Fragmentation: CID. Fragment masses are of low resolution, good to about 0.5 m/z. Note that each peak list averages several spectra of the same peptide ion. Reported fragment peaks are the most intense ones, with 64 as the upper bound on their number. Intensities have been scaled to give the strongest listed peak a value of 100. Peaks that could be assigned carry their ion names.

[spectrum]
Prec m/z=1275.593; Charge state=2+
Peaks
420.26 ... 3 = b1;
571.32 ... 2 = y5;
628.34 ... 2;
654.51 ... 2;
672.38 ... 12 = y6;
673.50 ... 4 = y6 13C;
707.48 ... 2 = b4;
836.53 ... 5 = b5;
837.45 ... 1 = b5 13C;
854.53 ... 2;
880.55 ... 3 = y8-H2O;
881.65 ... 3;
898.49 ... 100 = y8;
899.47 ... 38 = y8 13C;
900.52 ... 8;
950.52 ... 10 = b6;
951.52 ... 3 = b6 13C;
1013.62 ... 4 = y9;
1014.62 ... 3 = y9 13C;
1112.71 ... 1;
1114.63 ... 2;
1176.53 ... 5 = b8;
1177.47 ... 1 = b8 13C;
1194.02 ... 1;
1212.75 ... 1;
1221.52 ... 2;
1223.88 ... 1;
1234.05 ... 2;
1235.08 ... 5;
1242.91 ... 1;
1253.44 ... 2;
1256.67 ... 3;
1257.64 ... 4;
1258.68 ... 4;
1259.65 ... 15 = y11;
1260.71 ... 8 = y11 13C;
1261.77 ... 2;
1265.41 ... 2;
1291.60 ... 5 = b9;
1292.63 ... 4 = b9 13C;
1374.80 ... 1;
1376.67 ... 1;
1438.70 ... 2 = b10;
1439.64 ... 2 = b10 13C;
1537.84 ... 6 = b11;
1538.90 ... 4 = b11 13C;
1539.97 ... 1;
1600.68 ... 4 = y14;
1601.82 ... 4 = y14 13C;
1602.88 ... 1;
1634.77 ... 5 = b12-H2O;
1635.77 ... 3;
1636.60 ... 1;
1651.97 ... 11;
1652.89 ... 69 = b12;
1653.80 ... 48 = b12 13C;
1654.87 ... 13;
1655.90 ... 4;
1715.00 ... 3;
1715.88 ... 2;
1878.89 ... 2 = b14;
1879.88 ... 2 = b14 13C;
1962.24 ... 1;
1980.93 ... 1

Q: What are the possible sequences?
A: {"(+304.21)-DASEENPEDFVDPETPLGER": "99%"}

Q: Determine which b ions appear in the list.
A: b1, b4, b5, b6, b8, b9, b10, b11, b12 and b14.

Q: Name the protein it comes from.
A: Valine--tRNA ligase, mitochondrial 1 (TWN2, P93736), residues 110 to 129.

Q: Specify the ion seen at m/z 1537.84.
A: The peak at m/z 1537.84 is assigned to b11, which represents the first 11 residues (DASEENPEDFV), charge 1+.

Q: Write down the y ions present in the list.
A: y5, y6, y8, y9, y11 and y14.